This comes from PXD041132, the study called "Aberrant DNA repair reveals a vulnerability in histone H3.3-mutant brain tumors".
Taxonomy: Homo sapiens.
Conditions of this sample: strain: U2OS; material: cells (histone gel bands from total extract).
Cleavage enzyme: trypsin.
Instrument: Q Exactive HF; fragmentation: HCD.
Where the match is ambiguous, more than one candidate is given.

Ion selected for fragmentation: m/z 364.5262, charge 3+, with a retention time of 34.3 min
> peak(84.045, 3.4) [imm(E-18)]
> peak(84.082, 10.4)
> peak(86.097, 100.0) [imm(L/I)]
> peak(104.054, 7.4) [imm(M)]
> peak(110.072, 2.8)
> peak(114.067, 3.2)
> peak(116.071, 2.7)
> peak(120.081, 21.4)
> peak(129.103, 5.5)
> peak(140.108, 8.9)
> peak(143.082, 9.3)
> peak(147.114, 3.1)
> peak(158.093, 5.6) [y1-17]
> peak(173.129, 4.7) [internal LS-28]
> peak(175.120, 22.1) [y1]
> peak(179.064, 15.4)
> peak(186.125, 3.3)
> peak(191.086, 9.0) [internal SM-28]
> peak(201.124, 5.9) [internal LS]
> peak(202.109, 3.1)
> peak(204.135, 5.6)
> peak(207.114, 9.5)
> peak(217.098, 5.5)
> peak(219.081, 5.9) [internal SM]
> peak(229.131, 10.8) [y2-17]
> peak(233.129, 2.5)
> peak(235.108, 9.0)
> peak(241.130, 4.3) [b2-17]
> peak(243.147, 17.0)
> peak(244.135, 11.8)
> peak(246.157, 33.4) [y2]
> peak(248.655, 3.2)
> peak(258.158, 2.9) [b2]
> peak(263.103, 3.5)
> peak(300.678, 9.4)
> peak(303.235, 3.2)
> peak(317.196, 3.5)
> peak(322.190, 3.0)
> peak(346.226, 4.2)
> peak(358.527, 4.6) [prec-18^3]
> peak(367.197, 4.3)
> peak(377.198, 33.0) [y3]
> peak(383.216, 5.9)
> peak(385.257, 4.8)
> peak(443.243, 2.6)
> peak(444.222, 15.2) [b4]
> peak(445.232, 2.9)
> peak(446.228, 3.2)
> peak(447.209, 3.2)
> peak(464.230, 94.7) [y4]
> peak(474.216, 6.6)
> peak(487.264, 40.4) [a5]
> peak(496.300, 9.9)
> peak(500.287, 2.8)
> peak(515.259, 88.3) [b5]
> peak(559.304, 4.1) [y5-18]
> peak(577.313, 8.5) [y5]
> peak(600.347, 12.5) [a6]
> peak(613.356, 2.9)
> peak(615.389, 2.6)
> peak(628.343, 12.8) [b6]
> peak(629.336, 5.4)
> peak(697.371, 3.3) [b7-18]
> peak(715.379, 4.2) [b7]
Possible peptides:
1. TREGALSMAR: 0.99
Mods: none
Molecular formula: C43H78N16O15S
Calculated mass: 1090.5553 Da
Cleavages seen: 7 of 9
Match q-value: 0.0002
Protein: MYG1 exonuclease (MYG1, Q9HB07)
Location: 354-363
Neutral mass: 1090.557 Da
Residues the ladder does not order: T1-R2, E3-G4